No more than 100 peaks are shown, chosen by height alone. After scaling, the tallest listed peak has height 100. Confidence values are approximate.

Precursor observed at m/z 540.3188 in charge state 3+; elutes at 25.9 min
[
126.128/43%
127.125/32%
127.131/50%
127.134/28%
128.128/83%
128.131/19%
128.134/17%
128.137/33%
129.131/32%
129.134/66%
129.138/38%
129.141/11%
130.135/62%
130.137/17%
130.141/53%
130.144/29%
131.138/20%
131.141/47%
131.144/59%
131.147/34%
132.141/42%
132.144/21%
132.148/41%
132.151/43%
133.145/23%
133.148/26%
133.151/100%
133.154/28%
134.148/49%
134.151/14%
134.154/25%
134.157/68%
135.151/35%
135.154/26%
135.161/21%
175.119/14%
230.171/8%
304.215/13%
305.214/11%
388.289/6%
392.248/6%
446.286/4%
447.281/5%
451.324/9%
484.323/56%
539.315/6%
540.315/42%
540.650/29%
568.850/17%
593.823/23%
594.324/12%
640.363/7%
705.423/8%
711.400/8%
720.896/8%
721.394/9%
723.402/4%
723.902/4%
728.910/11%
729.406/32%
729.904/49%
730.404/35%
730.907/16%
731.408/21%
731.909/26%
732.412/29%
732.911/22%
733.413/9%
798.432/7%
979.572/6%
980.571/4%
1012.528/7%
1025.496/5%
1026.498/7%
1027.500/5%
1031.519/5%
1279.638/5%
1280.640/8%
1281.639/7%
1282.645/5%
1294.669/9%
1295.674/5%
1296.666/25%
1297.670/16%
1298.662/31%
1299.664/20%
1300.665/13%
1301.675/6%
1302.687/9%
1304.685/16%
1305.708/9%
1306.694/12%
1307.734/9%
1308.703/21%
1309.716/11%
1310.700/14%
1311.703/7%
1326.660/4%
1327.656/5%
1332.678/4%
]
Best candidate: (+304.21)-SFTASVDRK(+304.21), 90%
Mods: a TMTpro tag on the N-terminus and a TMTpro tag on K9
Molecular formula: C59[13C]14H121N15[15N]4O21
Calculated mass: 1617.9336 Da
Precursor mass error: +0.6 ppm
Explained intensity: 67%
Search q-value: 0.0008
Source protein: Nucleolar protein 11 (NOL11, Q9H8H0)
Species: Homo sapiens
Precursor neutral mass: 1617.935 Da
Order taken from the database: F2-T3, V6-D7
Interpreted peaks: 126.128 = reporter ion, 127.125 = reporter ion, 127.131 = reporter ion, 127.134 = reporter ion, 128.128 = reporter ion, 128.131 = reporter ion, 128.134 = reporter ion, 128.137 = reporter ion, 129.131 = reporter ion, 129.134 = reporter ion, 129.138 = reporter ion, 129.141 = reporter ion, 130.135 = reporter ion, 130.137 = reporter ion, 130.141 = reporter ion, 130.144 = reporter ion, 131.138 = reporter ion, 131.141 = reporter ion, 131.144 = reporter ion, 131.147 = reporter ion, 132.141 = reporter ion, 132.144 = reporter ion, 132.148 = reporter ion, 132.151 = reporter ion, 133.145 = reporter ion, 133.148 = reporter ion, 133.151 = reporter ion, 133.154 = reporter ion, 134.148 = reporter ion, 134.151 = reporter ion, 134.154 = reporter ion, 134.157 = reporter ion, 135.151 = reporter ion, 135.154 = reporter ion, 135.161 = reporter ion, 304.215 = y_2^2+, 305.214 = cleaved tag, 392.248 = b_1, 451.324 = y_1, 540.315 = parent^3+, 540.650 = parent^3+ isotope, 640.363 = b_3, 705.423 = y_3-NH3, 711.400 = b_4, 798.432 = b_5, 979.572 = y_6, 980.571 = y_6 isotope, 1012.528 = b_7

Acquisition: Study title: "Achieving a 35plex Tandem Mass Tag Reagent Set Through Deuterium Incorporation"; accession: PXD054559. The sample was prepared from Homo sapiens. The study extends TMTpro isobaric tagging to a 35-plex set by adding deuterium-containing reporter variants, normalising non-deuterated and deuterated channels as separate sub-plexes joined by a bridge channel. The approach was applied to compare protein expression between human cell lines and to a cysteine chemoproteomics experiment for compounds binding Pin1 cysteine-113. The sample: material: cells. Peptides were produced with trypsin as the protease. Spectra were acquired by HCD fragmentation.